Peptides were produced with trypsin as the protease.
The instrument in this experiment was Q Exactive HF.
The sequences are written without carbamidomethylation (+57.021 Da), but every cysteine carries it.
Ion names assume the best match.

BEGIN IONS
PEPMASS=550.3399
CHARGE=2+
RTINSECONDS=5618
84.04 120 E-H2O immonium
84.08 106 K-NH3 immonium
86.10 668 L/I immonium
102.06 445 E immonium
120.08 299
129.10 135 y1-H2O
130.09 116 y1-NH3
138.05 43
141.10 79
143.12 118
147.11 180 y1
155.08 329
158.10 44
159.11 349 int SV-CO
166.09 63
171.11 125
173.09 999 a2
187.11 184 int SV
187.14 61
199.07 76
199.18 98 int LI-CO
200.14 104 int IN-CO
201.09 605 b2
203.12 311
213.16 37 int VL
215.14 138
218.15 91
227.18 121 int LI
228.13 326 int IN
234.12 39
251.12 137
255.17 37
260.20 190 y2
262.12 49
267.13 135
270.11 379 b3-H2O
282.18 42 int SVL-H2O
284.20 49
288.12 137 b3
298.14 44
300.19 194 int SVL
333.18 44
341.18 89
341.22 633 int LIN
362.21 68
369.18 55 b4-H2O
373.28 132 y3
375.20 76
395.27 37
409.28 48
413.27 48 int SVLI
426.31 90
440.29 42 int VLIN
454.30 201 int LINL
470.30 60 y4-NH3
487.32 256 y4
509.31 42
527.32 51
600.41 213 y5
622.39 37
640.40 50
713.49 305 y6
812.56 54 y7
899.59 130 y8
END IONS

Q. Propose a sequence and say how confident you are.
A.
  AESVLINLLK [near certain]

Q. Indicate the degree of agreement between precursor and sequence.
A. Calc. m/z 550.3397, error +0.4 ppm.

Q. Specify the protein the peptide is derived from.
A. PhoH-like protein (ybeZ, W8UXD9), residues 55 to 64; number of other genes with the same peptide: 1.

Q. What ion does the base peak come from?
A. m/z 173.09: a2, the first 2 residues (AE), charge 1+, minus CO.